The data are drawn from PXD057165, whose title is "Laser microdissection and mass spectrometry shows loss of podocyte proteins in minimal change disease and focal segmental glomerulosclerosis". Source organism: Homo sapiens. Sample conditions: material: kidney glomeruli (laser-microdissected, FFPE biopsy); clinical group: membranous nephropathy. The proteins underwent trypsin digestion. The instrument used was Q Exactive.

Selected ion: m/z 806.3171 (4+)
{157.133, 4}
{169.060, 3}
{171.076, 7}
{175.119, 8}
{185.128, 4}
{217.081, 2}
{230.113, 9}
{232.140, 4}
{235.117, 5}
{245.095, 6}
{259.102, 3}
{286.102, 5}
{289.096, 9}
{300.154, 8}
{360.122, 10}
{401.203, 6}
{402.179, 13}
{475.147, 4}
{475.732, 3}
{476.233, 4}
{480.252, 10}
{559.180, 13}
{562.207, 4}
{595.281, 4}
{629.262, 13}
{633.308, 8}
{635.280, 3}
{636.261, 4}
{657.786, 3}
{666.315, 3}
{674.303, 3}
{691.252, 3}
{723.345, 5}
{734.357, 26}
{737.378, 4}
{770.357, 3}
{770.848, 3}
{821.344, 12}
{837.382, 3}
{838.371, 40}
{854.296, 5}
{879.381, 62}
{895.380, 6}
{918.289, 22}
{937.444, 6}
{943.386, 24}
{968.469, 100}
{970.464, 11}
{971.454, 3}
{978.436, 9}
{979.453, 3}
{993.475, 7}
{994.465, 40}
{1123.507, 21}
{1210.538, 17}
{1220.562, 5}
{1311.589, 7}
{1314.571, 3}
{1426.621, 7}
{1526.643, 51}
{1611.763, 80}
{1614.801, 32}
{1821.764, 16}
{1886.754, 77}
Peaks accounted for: 175.119: y1; 259.102: internal-SGN; 289.096: b2; 360.122: internal-DPM[Oxidation]; 402.179: b3; 475.147: internal-DPM[Oxidation]D; 475.732: y8-18^2; 476.233: y8-17^2; 559.180: internal-PDAC[Carbamidomethyl]D; 562.207: b4; 629.262: y16^3; 633.308: y5; 657.786: y11^2; 691.252: b5; 734.357: y6; 821.344: y14^2; 943.386: y16^2; 968.469: y8; 1314.571: y11; 1526.643: y13; 1821.764: y16-64
Possible sequences: {"C[Carbamidomethyl]QLC[Carbamidomethyl]EC[Carbamidomethyl]SGNIDPM[Oxidation]DPDAC[Carbamidomethyl]DPHTGQC[Carbamidomethyl]LR": "90%"}
Modified residues: carbamidomethylation on C1, carbamidomethylation on C4, carbamidomethylation on C6, oxidation on M13, carbamidomethylation on C18 and carbamidomethylation on C25
Calculated mass: 3221.2399 Da
From protein: Laminin subunit beta-2 (LAMB2, P55268)
Protein positions: 983-1009
Organism: Homo sapiens
Neutral mass: 3221.239 Da